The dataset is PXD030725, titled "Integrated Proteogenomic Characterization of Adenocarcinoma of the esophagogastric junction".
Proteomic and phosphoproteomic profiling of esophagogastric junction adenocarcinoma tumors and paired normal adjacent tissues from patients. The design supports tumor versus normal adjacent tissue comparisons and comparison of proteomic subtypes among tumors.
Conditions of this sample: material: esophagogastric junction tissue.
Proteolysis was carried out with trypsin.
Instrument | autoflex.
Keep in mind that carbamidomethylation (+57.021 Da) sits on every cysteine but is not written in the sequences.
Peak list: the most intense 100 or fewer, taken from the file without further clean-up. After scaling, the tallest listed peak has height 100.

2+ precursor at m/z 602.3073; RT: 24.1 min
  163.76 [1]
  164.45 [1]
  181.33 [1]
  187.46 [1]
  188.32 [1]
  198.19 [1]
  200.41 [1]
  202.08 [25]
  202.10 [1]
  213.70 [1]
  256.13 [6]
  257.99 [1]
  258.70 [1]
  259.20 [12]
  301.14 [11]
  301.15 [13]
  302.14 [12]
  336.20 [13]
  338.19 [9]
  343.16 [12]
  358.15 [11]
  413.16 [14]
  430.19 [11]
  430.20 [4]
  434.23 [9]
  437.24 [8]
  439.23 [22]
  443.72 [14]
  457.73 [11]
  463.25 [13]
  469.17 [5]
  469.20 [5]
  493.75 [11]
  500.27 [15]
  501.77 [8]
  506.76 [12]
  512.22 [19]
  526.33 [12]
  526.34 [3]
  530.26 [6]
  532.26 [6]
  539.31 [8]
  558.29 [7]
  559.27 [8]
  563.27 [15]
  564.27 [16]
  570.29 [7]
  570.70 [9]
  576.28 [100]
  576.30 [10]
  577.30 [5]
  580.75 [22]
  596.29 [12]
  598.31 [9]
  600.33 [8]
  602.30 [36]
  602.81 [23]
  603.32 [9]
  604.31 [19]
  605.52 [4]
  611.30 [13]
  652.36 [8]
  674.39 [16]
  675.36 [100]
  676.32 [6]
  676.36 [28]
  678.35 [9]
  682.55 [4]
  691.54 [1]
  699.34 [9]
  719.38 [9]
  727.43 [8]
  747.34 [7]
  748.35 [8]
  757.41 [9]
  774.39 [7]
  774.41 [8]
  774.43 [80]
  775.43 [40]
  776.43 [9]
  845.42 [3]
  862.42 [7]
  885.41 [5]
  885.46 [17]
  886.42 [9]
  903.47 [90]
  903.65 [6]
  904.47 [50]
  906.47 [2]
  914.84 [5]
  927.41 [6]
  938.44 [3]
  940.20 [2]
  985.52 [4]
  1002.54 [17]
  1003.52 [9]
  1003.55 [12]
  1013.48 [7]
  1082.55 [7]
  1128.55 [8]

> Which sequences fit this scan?
1) SNVEVVHTYR	0.99

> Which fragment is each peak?
b2 at 202.08 | b3 at 301.15 | y2 at 338.19 | internal NVE at 343.16 | b4-NH3 at 413.16 | b4 at 430.20 | y3 at 439.23 | y7-NH3^2 at 443.72 | y8^2 at 501.77 | y4-NH3 at 559.27 | y4 at 576.28 | b6-NH3 at 611.30 | y5 at 675.36 | y5 M+1 at 676.36 | b7-NH3 at 748.35 | y6-NH3 at 757.41 | y6 at 774.43 | y6 M+1 at 775.43 | y6 M+2 at 776.43 | y7-H2O at 885.46 | y7 at 903.47 | y7 M+1 at 904.47 | y8-NH3 at 985.52 | y8 at 1002.54